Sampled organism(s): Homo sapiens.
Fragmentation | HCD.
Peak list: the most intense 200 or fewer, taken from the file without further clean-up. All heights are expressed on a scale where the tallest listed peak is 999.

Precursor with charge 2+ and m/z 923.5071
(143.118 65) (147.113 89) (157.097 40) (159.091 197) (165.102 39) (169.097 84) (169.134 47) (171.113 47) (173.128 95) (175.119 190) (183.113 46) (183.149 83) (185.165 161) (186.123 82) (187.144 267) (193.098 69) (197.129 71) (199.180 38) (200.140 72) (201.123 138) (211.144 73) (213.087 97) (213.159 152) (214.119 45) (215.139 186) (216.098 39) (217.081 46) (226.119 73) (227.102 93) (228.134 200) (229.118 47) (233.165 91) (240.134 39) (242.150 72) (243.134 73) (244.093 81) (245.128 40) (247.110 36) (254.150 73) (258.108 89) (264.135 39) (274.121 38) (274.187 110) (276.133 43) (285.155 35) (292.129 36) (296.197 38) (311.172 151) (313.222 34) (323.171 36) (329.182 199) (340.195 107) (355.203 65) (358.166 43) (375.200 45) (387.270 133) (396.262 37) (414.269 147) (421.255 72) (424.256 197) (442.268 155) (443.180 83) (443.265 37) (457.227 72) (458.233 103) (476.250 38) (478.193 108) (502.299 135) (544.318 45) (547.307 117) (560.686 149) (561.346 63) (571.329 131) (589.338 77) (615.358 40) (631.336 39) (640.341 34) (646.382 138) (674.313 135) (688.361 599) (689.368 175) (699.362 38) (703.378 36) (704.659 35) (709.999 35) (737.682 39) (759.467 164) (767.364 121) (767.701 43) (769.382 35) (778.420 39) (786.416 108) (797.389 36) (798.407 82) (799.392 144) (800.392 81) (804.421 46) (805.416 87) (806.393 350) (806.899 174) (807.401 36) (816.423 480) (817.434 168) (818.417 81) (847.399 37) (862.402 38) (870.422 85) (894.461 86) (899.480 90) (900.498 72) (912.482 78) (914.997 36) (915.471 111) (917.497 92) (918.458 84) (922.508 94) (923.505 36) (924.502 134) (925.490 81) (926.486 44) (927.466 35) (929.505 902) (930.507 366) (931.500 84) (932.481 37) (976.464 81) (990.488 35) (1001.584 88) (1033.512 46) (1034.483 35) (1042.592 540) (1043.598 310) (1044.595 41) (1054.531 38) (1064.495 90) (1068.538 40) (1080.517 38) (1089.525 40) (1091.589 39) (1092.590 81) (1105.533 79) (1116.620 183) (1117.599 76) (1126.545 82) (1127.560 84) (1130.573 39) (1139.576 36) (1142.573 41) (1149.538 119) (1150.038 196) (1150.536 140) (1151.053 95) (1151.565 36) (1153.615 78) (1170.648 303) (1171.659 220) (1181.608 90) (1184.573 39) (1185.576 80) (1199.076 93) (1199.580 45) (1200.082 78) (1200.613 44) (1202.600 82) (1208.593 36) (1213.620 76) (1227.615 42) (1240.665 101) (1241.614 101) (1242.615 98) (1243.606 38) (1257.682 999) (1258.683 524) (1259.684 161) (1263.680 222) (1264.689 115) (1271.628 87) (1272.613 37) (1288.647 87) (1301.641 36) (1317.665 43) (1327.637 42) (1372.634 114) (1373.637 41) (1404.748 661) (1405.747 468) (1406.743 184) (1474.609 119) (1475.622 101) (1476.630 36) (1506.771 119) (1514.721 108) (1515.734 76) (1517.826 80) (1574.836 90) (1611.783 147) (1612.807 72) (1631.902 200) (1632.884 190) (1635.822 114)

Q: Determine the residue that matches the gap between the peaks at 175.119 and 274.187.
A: The separation is 99.068, consistent with valine (V) at residue mass 99.068.

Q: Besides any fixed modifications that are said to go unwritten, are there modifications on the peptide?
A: No.

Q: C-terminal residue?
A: Arginine, written R.

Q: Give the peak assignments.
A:
y1 +R 175.119
y2 +V 274.187
y3 +I 387.270
y4 +D 502.299
y5 +E 631.336
y6 +G 688.361
y7 +Q 816.423
y8 +L 929.505
y9 +I 1042.592
y10 +Q 1170.648
y11 +S 1257.682
y12 +F 1404.748
y13 +L 1517.826
y14 +G 1574.836
b2 +TL 215.139
b4 +GG 329.182
b5 +L 442.268
b6 +F 589.338
b8 +SQ 804.421
y7-H2O 798.407
y7-NH3 799.392
y8-NH3 912.482
y10-NH3 1153.615
y11-NH3 1240.665
b2-H2O 197.129
b3-H2O 254.150
b4-H2O 311.172
b5-H2O 424.256
b6-H2O 571.329
b8-H2O 786.416
a2 187.144
a5 414.269
precursor-NH3++ 914.997
precursor++ 923.505
LG-CO internal 143.118
LG internal 171.113
IV-CO internal 185.165
DI-CO internal 201.123
IV internal 213.159
SQ internal 216.098
LGG internal 228.134
DI internal 229.118
QI internal 242.150
GGLF internal 375.200
EDIV internal 457.227
LFSQ internal 476.250
y6 M+1 689.368
y7-NH3 M+1 800.392
y7 M+1 817.434
y8 M+1 930.507
y9 M+1 1043.598
y9 M+2 1044.595
y10 M+1 1171.659
y11 M+1 1258.683
y11 M+2 1259.684
y12 M+1 1405.747
y12 M+2 1406.743

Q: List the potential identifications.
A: TLGGLFSQILQGEDIVR
Assignment confidence: 99%

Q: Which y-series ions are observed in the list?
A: y1, y2, y3, y4, y5, y6, y7, y8, y9, y10, y11, y12, y13 and y14.

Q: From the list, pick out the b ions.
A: b2, b4, b5, b6 and b8.

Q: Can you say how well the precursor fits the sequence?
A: Calculation gives m/z 923.5071, hence an error of 0.0 ppm.